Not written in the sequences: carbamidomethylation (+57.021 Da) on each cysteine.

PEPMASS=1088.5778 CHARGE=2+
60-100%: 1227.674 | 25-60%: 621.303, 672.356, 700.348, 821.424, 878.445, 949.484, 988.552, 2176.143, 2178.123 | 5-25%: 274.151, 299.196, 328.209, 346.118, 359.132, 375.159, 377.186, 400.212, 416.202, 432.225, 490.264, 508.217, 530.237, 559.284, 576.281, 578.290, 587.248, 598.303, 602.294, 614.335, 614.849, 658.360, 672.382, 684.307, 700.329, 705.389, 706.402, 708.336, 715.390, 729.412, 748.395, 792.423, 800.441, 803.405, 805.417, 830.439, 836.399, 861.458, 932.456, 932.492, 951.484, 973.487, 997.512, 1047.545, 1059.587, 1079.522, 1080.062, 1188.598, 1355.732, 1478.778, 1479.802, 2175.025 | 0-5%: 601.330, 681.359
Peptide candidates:
* IAYAAMSLGAPAAPVSPQYGLK 0.90
Theoretical neutral mass: 2175.1398 Da; Explained intensity: 55%; Bond coverage: 10 of 21; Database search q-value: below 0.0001; Taxon: Caulobacter vibrioides
Assignments:
b5	490.26
int PQYGL	559.28
y12^2+	614.34
b6	621.30
y6	705.39
b7	708.34
y7	792.42
b8-18	803.41
b8	821.42
b9	878.45
b10	949.48
y9	988.55
y10	1059.59
precursor-17^2+	1080.06
b13	1188.60
y12	1227.67
y14	1355.73
precursor	2176.14
Probable second peptide in the scan: NCAALGIPAGTNIIYTSSVAGK/2 at m/z 1089.57, with b3 346.12, b5 530.24, b7 700.35, y15 1478.78

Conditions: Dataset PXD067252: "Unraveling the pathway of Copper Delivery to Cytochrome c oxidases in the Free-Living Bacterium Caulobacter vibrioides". The origin of the sample is Caulobacter vibrioides NA1000. The digesting enzyme was trypsin. The instrument in this experiment was timsTOF Pro.